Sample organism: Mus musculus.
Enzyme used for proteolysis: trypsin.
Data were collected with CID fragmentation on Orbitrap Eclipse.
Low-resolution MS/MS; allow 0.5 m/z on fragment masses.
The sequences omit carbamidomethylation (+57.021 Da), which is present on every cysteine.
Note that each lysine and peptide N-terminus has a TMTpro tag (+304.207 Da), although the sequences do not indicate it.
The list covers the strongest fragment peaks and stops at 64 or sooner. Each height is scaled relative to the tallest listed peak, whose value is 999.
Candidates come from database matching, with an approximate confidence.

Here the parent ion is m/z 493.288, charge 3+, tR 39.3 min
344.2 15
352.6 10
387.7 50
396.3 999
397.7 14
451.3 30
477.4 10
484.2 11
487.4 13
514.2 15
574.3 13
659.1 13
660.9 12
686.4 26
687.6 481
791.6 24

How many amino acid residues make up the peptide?
It contains 8 residues.

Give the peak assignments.
396.3 = y4^2+, 451.3 = y1, 687.6 = b4, 791.6 = y4

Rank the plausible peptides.
  GDPIPNEK	secure

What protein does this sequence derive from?
Murinoglobulin-1 (Mug1, P28665), residues 366 to 373; number of other genes with the same peptide: 1.

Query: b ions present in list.
b4.

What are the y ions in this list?
y1 and y4.